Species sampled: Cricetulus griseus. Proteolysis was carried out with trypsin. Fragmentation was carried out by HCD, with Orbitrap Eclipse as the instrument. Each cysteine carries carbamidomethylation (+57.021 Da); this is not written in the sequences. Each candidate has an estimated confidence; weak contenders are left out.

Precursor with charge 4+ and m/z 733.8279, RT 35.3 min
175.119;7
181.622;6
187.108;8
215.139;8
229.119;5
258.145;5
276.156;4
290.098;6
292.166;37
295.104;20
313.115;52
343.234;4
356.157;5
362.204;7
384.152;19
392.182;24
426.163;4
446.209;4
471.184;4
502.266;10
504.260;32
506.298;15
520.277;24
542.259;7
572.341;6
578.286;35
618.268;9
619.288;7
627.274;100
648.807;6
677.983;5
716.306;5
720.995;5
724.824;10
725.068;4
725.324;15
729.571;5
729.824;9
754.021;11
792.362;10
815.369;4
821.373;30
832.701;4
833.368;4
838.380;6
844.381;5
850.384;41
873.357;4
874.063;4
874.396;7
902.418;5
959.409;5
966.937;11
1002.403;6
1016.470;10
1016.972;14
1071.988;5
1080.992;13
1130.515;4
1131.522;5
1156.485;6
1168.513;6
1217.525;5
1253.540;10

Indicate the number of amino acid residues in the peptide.
It contains 26 residues.

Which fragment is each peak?
| m/z | ion |
|---|---|
| 258.145 | y2-H2O |
| 276.156 | y2 |
| 290.098 | int. SSD |
| 295.104 | b3-H2O |
| 313.115 | b3 |
| 356.157 | a4 |
| 384.152 | b4 |
| 471.184 | b5 |
| 542.259 | y4 |
| 677.983 | y17³⁺ |
| 720.995 | y18³⁺ |
| 729.571 | precursor-NH3⁴⁺ |
| 729.824 | precursor-NH3⁴⁺+i |
| 754.021 | y19³⁺ |
| 792.362 | y20³⁺ |
| 821.373 | y21³⁺ |
| 850.384 | y22³⁺ |
| 873.357 | y7 |
| 874.063 | y23³⁺ |
| 874.396 | y23³⁺+i |
| 902.418 | y15²⁺ |
| 966.937 | y16²⁺ |
| 1002.403 | y8 |
| 1016.470 | y17²⁺ |
| 1016.972 | y17²⁺+i |
| 1071.988 | y18-H2O²⁺ |
| 1080.992 | y18²⁺ |
| 1217.525 | y10 |

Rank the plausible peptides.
{"(-17.03)-QSNASSDVEVEEKETVSKEDTDHEEK": "99%"}